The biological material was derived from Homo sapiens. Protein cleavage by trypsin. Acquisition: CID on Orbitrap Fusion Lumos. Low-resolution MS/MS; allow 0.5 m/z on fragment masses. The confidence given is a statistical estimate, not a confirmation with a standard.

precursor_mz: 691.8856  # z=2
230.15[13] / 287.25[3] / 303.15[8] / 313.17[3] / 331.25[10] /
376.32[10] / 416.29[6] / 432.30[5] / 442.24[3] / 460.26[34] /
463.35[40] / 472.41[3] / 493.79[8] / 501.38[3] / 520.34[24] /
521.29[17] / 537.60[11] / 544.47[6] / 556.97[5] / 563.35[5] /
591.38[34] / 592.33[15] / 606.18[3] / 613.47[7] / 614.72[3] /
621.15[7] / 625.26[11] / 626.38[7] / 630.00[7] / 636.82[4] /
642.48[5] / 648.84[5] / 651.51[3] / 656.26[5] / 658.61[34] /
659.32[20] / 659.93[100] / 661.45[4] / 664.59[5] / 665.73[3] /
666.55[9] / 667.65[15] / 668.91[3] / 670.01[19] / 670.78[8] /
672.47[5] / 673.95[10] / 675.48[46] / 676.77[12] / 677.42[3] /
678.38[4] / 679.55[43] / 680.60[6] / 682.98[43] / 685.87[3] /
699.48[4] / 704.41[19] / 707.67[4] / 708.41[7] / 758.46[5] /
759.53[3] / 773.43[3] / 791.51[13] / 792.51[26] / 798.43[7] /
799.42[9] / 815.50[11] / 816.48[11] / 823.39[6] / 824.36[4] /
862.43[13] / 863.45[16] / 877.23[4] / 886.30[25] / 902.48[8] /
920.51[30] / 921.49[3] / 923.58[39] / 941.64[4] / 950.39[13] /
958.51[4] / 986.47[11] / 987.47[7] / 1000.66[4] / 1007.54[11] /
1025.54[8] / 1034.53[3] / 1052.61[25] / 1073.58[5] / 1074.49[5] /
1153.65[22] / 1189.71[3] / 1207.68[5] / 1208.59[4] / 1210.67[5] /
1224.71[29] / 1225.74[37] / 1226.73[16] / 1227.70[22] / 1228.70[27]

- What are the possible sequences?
  (+229.16)-TEMLSESK(+229.16), probability 0.99

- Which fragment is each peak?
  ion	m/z
y1	376.32
y2	463.35
y4	679.55
y5	792.51
y6	923.58
y7	1052.61
b1	331.25
b2	460.26
b3	591.38
b4	704.41
b5	791.51
b6	920.51
b7	1007.54
y4-H2O	661.45
y7-H2O	1034.53
b2-H2O	442.24
b5-H2O	773.43
b6-H2O	902.48
a1	303.15
a2	432.30
a3	563.35
precursor-H2O^2	682.98
y4+i	680.60
b6+i	921.49